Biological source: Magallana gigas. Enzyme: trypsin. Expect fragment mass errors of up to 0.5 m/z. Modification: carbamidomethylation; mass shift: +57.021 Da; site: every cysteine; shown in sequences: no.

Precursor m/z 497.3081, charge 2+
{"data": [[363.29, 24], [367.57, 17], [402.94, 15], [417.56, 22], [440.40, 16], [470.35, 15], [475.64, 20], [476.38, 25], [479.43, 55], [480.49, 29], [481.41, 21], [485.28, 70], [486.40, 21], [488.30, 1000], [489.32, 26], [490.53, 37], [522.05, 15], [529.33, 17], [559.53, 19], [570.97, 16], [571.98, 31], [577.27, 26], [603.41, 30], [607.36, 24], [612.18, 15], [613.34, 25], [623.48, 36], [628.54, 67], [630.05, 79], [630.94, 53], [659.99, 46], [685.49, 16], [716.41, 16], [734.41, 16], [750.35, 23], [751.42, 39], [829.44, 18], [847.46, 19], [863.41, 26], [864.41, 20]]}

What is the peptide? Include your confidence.
EIQHLLIK
Confidence in the match: 0.99

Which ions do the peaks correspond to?
ion	m/z
precursor-H2O^2	488.30
b5-H2O	603.41
y5	623.48
y6	751.42

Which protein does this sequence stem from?
Glutamate receptor-interacting protein 1 (CGI_10026499, K1S0N3), residues 1225 to 1232 (shared; other genes: 1).

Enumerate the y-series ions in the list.
y5 and y6.

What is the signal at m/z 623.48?
The peak at m/z 623.48 belongs to y5, i.e. the last 5 residues (HLLIK), charge 1+.

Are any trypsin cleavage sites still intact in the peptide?
Missed cleavages: none.